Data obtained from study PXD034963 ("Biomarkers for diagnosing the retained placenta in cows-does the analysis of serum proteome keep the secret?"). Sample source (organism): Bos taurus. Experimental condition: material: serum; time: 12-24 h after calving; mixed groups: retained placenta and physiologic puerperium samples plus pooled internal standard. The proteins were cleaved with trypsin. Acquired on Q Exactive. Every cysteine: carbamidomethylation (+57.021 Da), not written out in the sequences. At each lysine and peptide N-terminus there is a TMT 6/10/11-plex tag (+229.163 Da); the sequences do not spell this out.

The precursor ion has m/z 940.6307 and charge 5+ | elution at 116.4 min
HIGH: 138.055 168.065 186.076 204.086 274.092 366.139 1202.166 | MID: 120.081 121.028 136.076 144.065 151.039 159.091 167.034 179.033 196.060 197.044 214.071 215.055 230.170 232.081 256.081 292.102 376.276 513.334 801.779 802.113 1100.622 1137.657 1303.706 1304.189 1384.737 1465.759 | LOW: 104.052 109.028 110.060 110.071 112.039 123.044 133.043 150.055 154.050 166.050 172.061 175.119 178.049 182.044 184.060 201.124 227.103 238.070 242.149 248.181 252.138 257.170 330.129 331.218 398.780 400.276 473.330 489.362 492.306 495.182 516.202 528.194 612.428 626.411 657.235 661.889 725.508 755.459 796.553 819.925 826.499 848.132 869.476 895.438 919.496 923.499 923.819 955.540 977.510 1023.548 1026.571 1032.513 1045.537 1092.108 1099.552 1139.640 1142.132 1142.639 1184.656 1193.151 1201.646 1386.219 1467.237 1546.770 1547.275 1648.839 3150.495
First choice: GLGFNLTELAEAEIHK carrying about 2499 Da of N-glycan of unsettled composition [90%]
Fragment matches:
* 376.276 = y1
* 513.334 = y2
* 257.170 = y2++
* 626.411 = y3
* 755.459 = y4
* 826.499 = y5
* 955.540 = y6
* 1026.571 = y7
* 400.276 = b2
* 138.055 = HexNAc fragment
* 144.065 = HexNAc fragment
* 168.065 = HexNAc-2H2O
* 186.076 = HexNAc-H2O
* 204.086 = HexNAc
* 366.139 = HexHexNAc
* 528.194 = Hex2HexNAc
* 801.779 = Y1+++
* 869.476 = Y2+++
* 977.510 = Y4+++
* 1100.622 = Y0++
* 1202.166 = Y1++
* 1303.706 = Y2++
* 1384.737 = Y3++
* 1465.759 = Y4++
* 1546.770 = Y5++
* 330.129 = internal EAE
* 110.071 = imm H
* 120.081 = imm F
* 230.170 = tag ion
* 802.113 = Y1+++ 13C
* 1547.275 = Y5++ 13C